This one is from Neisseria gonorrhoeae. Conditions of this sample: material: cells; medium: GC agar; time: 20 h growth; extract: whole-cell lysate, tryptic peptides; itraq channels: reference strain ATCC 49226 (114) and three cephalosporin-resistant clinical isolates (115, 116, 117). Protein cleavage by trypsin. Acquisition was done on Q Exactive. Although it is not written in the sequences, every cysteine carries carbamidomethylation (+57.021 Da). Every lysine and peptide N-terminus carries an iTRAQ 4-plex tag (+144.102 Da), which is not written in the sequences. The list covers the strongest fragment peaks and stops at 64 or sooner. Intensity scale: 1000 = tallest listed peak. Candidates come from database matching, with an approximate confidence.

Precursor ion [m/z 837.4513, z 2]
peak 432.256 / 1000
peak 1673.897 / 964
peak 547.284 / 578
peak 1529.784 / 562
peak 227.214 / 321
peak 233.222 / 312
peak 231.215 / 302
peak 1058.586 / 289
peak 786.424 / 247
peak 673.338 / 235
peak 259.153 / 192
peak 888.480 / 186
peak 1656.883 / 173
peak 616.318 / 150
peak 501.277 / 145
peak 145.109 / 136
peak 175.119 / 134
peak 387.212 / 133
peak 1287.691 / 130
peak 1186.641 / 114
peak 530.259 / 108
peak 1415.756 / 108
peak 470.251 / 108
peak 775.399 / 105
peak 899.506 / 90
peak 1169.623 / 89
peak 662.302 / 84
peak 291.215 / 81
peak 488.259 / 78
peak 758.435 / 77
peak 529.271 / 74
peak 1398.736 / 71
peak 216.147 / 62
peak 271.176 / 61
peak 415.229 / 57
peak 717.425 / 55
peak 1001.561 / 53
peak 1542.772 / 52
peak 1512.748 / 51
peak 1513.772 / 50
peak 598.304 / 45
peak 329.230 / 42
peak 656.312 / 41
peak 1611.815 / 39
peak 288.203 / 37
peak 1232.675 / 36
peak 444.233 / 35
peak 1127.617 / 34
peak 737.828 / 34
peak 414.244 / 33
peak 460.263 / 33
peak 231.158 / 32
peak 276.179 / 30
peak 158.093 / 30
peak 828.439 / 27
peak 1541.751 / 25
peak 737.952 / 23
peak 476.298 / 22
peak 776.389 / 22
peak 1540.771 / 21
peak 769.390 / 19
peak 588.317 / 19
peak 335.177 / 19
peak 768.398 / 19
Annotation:
- 175.119: y1 +R
- 288.203: y2 +L
- 432.256: y4 +GS
- 547.284: y5 +N[Deamidated]
- 775.399: y7 +LD
- 888.480: y8 +I
- 1001.561: y9 +I
- 1058.586: y10 +G
- 1186.641: y11 +Q
- 1287.691: y12 +T
- 1415.756: y13 +Q
- 259.153: b1 +N
- 387.212: b2 +Q
- 488.259: b3 +T
- 616.318: b4 +Q
- 673.338: b5 +G
- 786.424: b6 +I
- 899.506: b7 +I
- 1127.617: b9 +LD
- 158.093: y1-NH3
- 271.176: y2-NH3
- 414.244: y4-H2O
- 415.229: y4-NH3
- 529.271: y5-H2O
- 530.259: y5-NH3
- 1169.623: y11-NH3
- 470.251: b3-H2O
- 598.304: b4-H2O
- 656.312: b5-NH3
- 769.390: b6-NH3
- 231.158: a1
- 460.263: a3
- 828.439: prec-H2O^2
- 1673.897: prec
- 145.109: whole tag
Candidates:
1. NQTQGIILDN[Deamidated]GSLR (high)
Mods: deamidation on N10
Elemental formula: C67[13C]3H120N21[15N]O25
Precursor mass error: +0.9 ppm
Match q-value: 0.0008
Neutral mass: 1672.888 Da
Order not fixed by the main ion series: L8-D9, G11-S12